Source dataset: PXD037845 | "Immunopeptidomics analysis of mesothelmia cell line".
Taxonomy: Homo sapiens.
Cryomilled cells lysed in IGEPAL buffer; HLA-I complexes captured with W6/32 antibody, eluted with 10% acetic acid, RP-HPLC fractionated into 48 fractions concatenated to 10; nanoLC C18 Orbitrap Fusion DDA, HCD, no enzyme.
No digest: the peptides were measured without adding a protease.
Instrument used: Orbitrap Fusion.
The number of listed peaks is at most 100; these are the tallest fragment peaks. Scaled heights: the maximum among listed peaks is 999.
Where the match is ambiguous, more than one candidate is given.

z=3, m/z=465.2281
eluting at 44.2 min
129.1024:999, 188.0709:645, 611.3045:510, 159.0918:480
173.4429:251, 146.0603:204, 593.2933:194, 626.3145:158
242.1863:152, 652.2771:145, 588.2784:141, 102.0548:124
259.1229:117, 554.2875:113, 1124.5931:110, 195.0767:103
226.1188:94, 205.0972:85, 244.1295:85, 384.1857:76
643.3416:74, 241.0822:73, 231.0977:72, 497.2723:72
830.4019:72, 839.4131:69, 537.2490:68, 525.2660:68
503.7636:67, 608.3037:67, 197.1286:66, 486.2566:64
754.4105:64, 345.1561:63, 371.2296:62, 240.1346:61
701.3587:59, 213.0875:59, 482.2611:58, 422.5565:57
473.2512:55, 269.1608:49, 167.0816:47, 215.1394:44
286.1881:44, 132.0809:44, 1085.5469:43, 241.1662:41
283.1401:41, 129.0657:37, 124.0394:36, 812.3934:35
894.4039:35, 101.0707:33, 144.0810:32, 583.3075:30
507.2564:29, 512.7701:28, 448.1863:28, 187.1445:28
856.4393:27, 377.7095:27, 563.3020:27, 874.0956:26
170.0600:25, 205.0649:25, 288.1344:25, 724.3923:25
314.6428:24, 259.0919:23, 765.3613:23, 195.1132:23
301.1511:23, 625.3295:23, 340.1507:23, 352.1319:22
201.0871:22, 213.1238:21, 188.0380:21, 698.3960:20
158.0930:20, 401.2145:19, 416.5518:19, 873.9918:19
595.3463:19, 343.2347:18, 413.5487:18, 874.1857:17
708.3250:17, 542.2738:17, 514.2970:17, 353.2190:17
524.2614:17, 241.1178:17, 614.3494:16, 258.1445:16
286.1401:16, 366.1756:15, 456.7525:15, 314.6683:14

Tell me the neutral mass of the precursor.
In daltons, 1392.662, from (m/z − 1.00728) × 3.

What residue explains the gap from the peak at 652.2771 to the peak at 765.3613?
The gap equals 113.0842 and corresponds to leucine or isoleucine (L/I), which has a residue mass of 113.0841.

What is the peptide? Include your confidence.
EELKEIDKGM[+15.9949]W (0.99)

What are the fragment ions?
611.3045 b5-H2O
159.0918 imm(W)
652.2771 y5
588.2784 y5-CH4SO
102.0548 a1
205.0972 y1
241.0822 b2-H2O
231.0977 a2
830.4019 y7-CH4SO
839.4131 b7-H2O
537.2490 y4
486.2566 internal KEID
345.1561 y3-CH4SO
371.2296 internal ELK
701.3587 y6-CH4SO
482.2611 b4-H2O
473.2512 y4-CH4SO
894.4039 y7
512.7701 b9-H2O(2+)
448.1863 internal DKGM[+15.9949]
288.1344 y2-CH4SO
724.3923 b6-H2O
259.0919 b2
765.3613 y6
301.1511 internal DKG
352.1319 y2
353.2190 internal ELK-H2O

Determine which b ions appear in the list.
b2.

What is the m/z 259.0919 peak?
The peak at m/z 259.0919 comes from b2, that is, the first 2 residues (EE), charge 1+.